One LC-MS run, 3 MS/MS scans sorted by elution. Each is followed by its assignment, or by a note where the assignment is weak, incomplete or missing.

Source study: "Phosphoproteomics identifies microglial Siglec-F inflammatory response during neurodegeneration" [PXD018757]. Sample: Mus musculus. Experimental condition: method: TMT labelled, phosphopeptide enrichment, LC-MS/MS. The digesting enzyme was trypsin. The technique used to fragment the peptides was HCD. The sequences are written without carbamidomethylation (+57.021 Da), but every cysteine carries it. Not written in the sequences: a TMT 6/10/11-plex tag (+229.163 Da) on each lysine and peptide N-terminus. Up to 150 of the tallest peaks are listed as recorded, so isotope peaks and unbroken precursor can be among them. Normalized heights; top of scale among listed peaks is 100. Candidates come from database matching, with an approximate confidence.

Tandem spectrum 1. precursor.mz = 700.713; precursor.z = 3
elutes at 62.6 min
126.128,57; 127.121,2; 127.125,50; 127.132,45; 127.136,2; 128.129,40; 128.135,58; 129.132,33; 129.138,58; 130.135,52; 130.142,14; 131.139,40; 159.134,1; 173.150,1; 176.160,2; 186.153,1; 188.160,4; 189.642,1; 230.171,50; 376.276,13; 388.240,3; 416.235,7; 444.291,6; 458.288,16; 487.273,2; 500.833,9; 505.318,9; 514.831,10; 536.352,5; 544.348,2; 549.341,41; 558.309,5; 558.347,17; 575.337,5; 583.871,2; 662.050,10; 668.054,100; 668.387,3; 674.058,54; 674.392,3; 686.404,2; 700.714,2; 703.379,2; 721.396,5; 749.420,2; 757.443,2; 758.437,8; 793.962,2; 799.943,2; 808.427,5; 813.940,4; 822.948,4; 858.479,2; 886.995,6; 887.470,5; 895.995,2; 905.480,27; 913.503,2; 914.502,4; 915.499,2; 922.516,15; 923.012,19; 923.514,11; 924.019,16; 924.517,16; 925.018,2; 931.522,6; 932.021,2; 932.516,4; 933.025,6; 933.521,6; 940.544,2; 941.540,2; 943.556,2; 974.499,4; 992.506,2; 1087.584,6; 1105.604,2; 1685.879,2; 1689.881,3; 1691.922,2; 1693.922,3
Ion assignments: [(126.128, "reporter ion"), (127.121, "reporter ion"), (127.125, "reporter ion"), (127.132, "reporter ion"), (127.136, "reporter ion"), (128.129, "reporter ion"), (128.135, "reporter ion"), (129.132, "reporter ion"), (129.138, "reporter ion"), (130.135, "reporter ion"), (130.142, "reporter ion"), (131.139, "reporter ion"), (230.171, "tag ion"), (376.276, "y1"), (388.240, "a2"), (416.235, "b2"), (458.288, "b5 2+"), (487.273, "b3"), (505.318, "y2"), (514.831, "b6 2+"), (549.341, "b7-H3PO4 2+"), (558.309, "b4"), (668.054, "parent-H3PO4 3+"), (668.387, "parent-H3PO4 3+ isotope"), (700.714, "parent 3+"), (703.379, "y4-H2O"), (721.396, "y4"), (749.420, "b11-H3PO4 2+"), (758.437, "y10-H3PO4 2+"), (793.962, "y11-H3PO4 2+"), (808.427, "y5"), (813.940, "b12-H3PO4 2+"), (858.479, "y12-H3PO4 2+"), (887.470, "y6-H2O"), (905.480, "y6"), (974.499, "y7-H3PO4"), (1087.584, "y8-H3PO4")]
Top hit: GEAAKLS[Phospho]PSSEEK, very high
Formula: C79[13C]12H154N18[15N]3O32P

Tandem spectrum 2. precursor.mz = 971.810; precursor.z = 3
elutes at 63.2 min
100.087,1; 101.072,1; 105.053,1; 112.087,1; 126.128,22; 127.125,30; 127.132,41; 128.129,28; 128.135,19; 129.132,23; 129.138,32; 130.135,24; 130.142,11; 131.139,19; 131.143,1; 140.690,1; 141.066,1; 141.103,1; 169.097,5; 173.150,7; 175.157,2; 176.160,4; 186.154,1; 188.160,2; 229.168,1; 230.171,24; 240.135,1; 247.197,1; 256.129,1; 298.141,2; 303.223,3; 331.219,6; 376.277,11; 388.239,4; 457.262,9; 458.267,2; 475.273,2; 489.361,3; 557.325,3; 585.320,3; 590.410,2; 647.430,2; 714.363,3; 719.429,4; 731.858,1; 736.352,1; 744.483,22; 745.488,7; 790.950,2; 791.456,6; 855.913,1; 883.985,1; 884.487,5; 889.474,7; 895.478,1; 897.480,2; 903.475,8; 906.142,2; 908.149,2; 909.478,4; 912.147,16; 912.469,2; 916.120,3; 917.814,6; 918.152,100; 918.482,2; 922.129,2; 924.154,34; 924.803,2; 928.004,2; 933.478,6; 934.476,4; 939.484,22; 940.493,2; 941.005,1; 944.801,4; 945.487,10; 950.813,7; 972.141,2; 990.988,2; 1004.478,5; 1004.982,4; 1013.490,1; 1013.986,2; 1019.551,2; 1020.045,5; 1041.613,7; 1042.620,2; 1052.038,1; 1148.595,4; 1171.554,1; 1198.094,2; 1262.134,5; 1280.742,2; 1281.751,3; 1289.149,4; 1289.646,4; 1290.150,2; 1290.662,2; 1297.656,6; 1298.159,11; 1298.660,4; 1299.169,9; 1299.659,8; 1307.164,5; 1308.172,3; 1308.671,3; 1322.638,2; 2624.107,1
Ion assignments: [(101.072, "Imm-Q"), (112.087, "Imm-R-NH3"), (126.128, "reporter ion"), (127.125, "reporter ion"), (127.132, "reporter ion"), (128.129, "reporter ion"), (128.135, "reporter ion"), (129.132, "reporter ion"), (129.138, "reporter ion"), (130.135, "reporter ion"), (130.142, "reporter ion"), (131.139, "reporter ion"), (131.143, "reporter ion"), (230.171, "tag ion"), (303.223, "a1"), (331.219, "b1"), (376.277, "y1"), (388.239, "b2"), (457.262, "b3-H3PO4"), (458.267, "b3-H3PO4 isotope"), (489.361, "y2"), (585.320, "b4-H3PO4"), (590.410, "y3"), (647.430, "y4"), (714.363, "b5-H3PO4"), (744.483, "y5"), (745.488, "y5 isotope"), (790.950, "y14 2+"), (1041.613, "y8"), (1042.620, "y8 isotope"), (1280.742, "y11"), (1281.751, "y11 isotope")]
Top hit: TGS[Phospho]QEGTSM[Oxidation]EGSRPAAPAEPGTLK, very low or TGSQEGTS[Phospho]M[Oxidation]EGSRPAAPAEPGTLK, very low or TGSQEGT[Phospho]SM[Oxidation]EGSRPAAPAEPGTLK, very low

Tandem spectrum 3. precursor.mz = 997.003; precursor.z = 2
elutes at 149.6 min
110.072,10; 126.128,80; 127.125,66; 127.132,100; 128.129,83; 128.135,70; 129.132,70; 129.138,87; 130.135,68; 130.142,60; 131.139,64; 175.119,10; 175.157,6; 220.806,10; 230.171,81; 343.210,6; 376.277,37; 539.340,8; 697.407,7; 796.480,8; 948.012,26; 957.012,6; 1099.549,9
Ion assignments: [(126.128, "reporter ion"), (127.125, "reporter ion"), (127.132, "reporter ion"), (128.129, "reporter ion"), (128.135, "reporter ion"), (129.132, "reporter ion"), (129.138, "reporter ion"), (130.135, "reporter ion"), (130.142, "reporter ion"), (131.139, "reporter ion"), (230.171, "tag ion"), (376.277, "y1"), (539.340, "y2"), (697.407, "y4"), (796.480, "y5"), (948.012, "parent-H3PO4 2+"), (1099.549, "b8-H3PO4")]
Top hit: S[Phospho]QSIDEIDVGTYK, low or SQS[Phospho]IDEIDVGTYK, low